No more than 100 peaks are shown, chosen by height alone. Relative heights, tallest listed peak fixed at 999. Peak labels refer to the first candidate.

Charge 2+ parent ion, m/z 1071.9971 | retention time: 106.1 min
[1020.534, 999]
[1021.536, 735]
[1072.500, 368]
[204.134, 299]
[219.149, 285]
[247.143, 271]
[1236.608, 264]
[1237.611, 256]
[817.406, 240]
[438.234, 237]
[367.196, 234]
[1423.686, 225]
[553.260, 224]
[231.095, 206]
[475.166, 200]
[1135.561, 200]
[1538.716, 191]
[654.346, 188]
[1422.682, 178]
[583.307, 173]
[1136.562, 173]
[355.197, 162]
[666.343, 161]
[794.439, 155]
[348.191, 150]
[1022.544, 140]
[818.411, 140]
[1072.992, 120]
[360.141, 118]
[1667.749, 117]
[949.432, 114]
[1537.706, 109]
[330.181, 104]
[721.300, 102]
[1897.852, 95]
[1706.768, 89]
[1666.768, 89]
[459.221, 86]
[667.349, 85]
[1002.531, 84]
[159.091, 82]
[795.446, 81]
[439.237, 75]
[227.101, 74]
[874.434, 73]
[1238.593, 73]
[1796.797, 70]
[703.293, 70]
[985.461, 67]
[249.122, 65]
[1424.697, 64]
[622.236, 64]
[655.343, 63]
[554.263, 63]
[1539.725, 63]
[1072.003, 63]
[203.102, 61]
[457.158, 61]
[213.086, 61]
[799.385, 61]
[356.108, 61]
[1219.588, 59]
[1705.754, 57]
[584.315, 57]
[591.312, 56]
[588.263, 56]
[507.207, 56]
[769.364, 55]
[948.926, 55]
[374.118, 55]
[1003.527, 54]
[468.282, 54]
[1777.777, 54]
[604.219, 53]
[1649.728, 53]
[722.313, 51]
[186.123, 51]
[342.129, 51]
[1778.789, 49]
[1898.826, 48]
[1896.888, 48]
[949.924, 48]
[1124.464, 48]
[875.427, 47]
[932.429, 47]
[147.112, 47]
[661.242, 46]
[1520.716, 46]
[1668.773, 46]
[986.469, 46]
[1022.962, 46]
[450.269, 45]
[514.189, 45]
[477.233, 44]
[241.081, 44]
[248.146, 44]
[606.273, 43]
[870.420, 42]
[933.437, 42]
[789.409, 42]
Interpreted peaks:
y1 147.112
y2 204.134
y3 367.196
y4 438.234
y5 553.260
y6 666.343
y7 794.439
y9 1020.534
y10 1135.561
y11 1236.608
y12 1422.682
y13 1537.706
y13^2 769.364
y14 1666.768
y16^2 948.926
b2 247.143
b3 348.191
b4 477.233
b5 606.273
b6 721.300
b14 1705.754
y2-H2O 186.123
y9-H2O 1002.531
y11-NH3 1219.588
y14-NH3 1649.728
y15-H2O 1777.777
b3-H2O 330.181
b4-H2O 459.221
b5-H2O 588.263
b6-H2O 703.293
a2 219.149
internal TE-CO 203.102
internal DP 213.086
internal PE 227.101
internal TE 231.095
internal FT 249.122
internal DPE 342.129
internal PEK 355.197
internal EED-H2O 356.108
internal TEE 360.141
internal EED 374.118
internal PEKL 468.282
internal TEED 475.166
internal FTEE 507.207
internal PEKLD 583.307
internal PEKLDA 654.346
imm. W 159.091
b2 isotope 248.146
y4 isotope 439.237
y5 isotope 554.263
internal PEKLD isotope 584.315
internal PEKLDA isotope 655.343
y6 isotope 667.349
y7 isotope 795.446
y16^2 isotope 949.432
y9-H2O isotope 1003.527
y9 isotope 1021.536
y9 2nd isotope 1022.544
y10 isotope 1136.562
y11 isotope 1237.611
y12 isotope 1423.686
y12 2nd isotope 1424.697
y13 isotope 1538.716
y13 2nd isotope 1539.725
b14 isotope 1706.768
y15-H2O isotope 1778.789
Proposed sequence: VFTEEDWTDPEKLDAYGK
Confidence: high
Close rivals: none in contention
Elemental formula: C97H139N21O34
Mass error: +0.1 ppm
Matched intensity: 78%
Backbone bonds with an ion: 15 of 17
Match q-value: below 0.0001
Species: Mytilus edulis
Neutral mass: 2141.980 Da
Stretches of unproven order: V1-F2, P10-E11

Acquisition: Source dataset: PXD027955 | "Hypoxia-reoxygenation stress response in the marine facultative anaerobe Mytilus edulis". This sample is of Mytilus edulis origin. Recorded for this sample: material: digestive gland mitochondria; extract: phosphoprotein enrichment; treatment: normoxic control. Digestion of the proteins employed trypsin. For these measurements the instrument was Q Exactive.